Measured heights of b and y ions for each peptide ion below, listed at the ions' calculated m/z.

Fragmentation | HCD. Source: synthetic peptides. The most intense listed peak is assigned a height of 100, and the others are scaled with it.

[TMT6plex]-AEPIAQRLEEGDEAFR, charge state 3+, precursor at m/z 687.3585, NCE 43
> 175.119   100 "y1"
> 301.207   45 "b1"
> 322.187   9 "y2"
> 393.224   37 "y3"
> 430.250   87 "b2"
> 498.295   7 "b7^2"
> 522.267   50 "y4"
> 527.303   29 "b3"
> 611.297   2 "y10^2"
> 619.359   5 "b9^2"
> 637.294   2 "y5"
> 640.387   29 "b4"
> 683.880   3 "b10^2"
> 694.315   15 "y6"
> 710.844   1 "y12^2"
> 711.424   13 "b5"
> 769.904   28 "b12^2"
> 815.913   9 "y14^2"
> 823.358   10 "y7"
> 834.426   10 "b13^2"
> 839.482   4 "b6"
> 869.944   2 "b14^2"
> 943.478   2 "b15^2"
> 1065.485   9 "y9"

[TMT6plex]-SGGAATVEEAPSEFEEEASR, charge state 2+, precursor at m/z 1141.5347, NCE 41
> 175.119   52 "y1"
> 317.202   45 "b1"
> 333.188   42 "y3"
> 431.245   58 "b3"
> 462.231   37 "y4"
> 502.282   90 "b4"
> 573.319   86 "b5"
> 591.273   45 "y5"
> 674.367   100 "b6"
> 773.435   44 "b7"
> 867.384   44 "y7"
> 902.478   64 "b8"
> 1031.521   74 "b9"
> 1102.558   31 "b10"
> 1180.512   58 "y10"
> 1251.549   48 "y11"
> 1608.702   10 "y14"

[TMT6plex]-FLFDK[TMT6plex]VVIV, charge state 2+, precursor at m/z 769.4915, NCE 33
> 231.170   2 "y2"
> 377.239   13 "b1"
> 490.323   8 "b2"
> 555.342   13 "b5^2"
> 604.876   44 "b6^2"
> 637.391   3 "b3"
> 654.410   100 "b7^2"
> 710.952   62 "b8^2"
> 752.418   21 "b4"
> 786.565   15 "y5"
> 901.592   3 "y6"
> 1048.660   6 "y7"
> 1161.745   5 "y8"

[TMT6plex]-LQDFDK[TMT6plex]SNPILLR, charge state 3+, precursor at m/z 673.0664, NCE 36
> 175.119   73 "y1"
> 288.203   7 "y2"
> 343.254   27 "b1"
> 401.287   7 "y3"
> 471.313   13 "b2"
> 585.382   100 "y8^2"
> 586.340   60 "b3"
> 603.350   13 "b6^2"
> 611.424   27 "y5"
> 646.866   13 "b7^2"
> 703.888   93 "b8^2"
> 716.430   67 "y10^2"
> 752.414   20 "b9^2"
> 773.943   13 "y11^2"
> 808.956   47 "b10^2"
> 812.499   7 "y7"
> 837.972   27 "y12^2"
> 848.435   47 "b5"
> 865.498   33 "b11^2"
> 922.040   33 "b12^2"

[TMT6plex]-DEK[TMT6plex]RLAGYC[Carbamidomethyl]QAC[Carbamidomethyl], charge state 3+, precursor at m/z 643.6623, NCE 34
> 179.048   100 "y1"
> 250.086   24 "y2"
> 345.197   14 "b1"
> 378.144   1 "y3"
> 416.252   2 "b3^2"
> 474.240   5 "b2"
> 494.303   5 "b4^2"
> 550.845   1 "b5^2"
> 586.364   3 "b6^2"
> 614.874   6 "b7^2"
> 696.406   9 "b8^2"
> 728.374   2 "y10^2"
> 776.421   13 "b9^2"
> 792.895   3 "y11^2"
> 840.451   25 "b10^2"
> 875.969   8 "b11^2"

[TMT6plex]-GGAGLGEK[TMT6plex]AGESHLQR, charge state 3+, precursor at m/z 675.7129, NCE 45
> 175.119   100 "y1"
> 287.192   20 "b1"
> 303.178   11 "y2"
> 344.213   21 "b2"
> 415.250   21 "b3"
> 416.262   11 "y3"
> 472.272   39 "b4"
> 553.320   16 "y4"
> 564.843   17 "b8^2"
> 585.356   18 "b5"
> 600.361   10 "b9^2"
> 627.859   4 "y9^2"
> 628.872   11 "b10^2"
> 640.353   35 "y5"
> 642.377   18 "b6"
> 693.393   47 "b11^2"
> 720.891   7 "y11^2"
> 736.909   28 "b12^2"
> 771.420   22 "b7"
> 805.439   6 "b13^2"
> 805.944   7 "y13^2"
> 826.417   17 "y7"
> 897.454   20 "y8"

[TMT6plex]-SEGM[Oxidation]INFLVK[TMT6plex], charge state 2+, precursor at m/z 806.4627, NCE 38
> 317.202   24 "b1"
> 376.276   100 "y1"
> 446.245   34 "b2"
> 475.344   46 "y2"
> 503.266   18 "b3"
> 588.428   30 "y3"
> 650.302   14 "b4"
> 735.497   21 "y4"
> 763.386   6 "b5"
> 849.540   27 "y5"
> 877.429   8 "b6"
> 962.624   12 "y6"
> 1024.497   8 "b7"
> 1137.581   6 "b8"
> 1236.650   3 "b9"

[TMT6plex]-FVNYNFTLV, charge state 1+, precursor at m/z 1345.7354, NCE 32
> 377.239   83 "b1"
> 476.307   69 "b2"
> 590.350   100 "b3"
> 753.413   64 "b4"
> 867.456   99 "b5"
> 969.504   5 "y8"
> 1014.525   56 "b6"
> 1115.572   55 "b7"
> 1228.656   16 "b8"

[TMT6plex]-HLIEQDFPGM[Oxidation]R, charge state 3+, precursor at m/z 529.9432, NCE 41
> 175.119   10 "y1"
> 184.118   5 "b1^2"
> 238.618   7 "y4^2"
> 240.660   5 "b2^2"
> 297.202   3 "b3^2"
> 361.724   5 "b4^2"
> 367.229   100 "b1"
> 379.176   6 "y3"
> 476.229   19 "y4"
> 480.313   81 "b2"
> 483.266   2 "b6^2"
> 593.397   22 "b3"
> 623.297   5 "y5"
> 722.440   12 "b4"
> 738.324   2 "y6"
> 850.498   1 "b5"
> 965.525   5 "b6"

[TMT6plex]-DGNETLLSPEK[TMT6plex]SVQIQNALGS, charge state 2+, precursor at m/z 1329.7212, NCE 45
> 345.197   71 "b1"
> 402.219   21 "b2"
> 516.262   54 "b3"
> 645.304   82 "b4"
> 746.352   100 "b5"
> 821.956   20 "b11^2"
> 859.436   75 "b6"
> 865.472   25 "b12^2"
> 915.006   9 "b13^2"
> 972.520   44 "b7"
> 979.036   15 "b14^2"
> 1035.578   3 "b15^2"
> 1059.552   26 "b8"
> 1099.607   7 "b16^2"
> 1285.647   6 "b10"

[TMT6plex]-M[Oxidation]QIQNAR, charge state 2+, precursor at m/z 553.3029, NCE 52
> 175.119   100 "y1"
> 246.156   19 "y2"
> 360.199   18 "y3"
> 377.206   16 "b1"
> 488.258   17 "y4"
> 505.264   13 "b2"
> 601.342   20 "y5"
> 729.400   24 "y6"

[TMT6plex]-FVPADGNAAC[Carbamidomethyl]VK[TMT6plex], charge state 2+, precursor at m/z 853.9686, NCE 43
> 376.276   20 "y1"
> 377.239   100 "b1"
> 475.344   7 "y2"
> 476.307   26 "b2"
> 635.375   9 "y3"
> 644.397   2 "b4"
> 706.412   6 "y4"
> 759.424   5 "b5"
> 777.449   3 "y5"
> 930.488   2 "b7"
> 948.513   3 "y7"
> 1231.630   2 "y10"